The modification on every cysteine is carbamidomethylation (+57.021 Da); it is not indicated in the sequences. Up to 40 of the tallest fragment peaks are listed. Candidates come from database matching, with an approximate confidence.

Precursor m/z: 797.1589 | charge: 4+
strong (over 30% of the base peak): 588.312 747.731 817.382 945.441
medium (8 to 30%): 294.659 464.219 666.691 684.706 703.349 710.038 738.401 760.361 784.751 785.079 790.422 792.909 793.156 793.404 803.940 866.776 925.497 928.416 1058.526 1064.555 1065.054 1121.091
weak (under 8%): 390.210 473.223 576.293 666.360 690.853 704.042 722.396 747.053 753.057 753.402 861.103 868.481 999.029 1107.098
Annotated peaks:
- y4, 390.21
- y6, 588.31
- y6²⁺, 294.66
- y8, 760.36
- y9, 817.38
- y10, 945.44
- y10²⁺, 473.22
- y11, 1058.53
- b11²⁺, 690.85
- b13²⁺, 803.94
- b15²⁺, 925.50
- b16²⁺, 999.03
- b16³⁺, 666.36
- b17²⁺, 1064.56
- b17³⁺, 710.04
- b18²⁺, 1121.09
- b18³⁺, 747.73
- b19³⁺, 790.42
- b22³⁺, 866.78
- y10-NH3, 928.42
- y10-H2O²⁺, 464.22
- p-NH3⁴⁺, 792.91
- b16³⁺ M+1, 666.69
- p-NH3⁴⁺ M+1, 793.16
- p-NH3⁴⁺ M+2, 793.40
- b17²⁺ M+1, 1065.05
Putative IDs:
1. RGYYNGTKFHRIIKDFMIQGGDPTGTGR (highly likely, 90%)
Modifications: none
Intensity explained: 83%
Species: Homo sapiens

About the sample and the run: The sample material stems from Homo sapiens. The protease here was trypsin. Peptide fragmentation: HCD.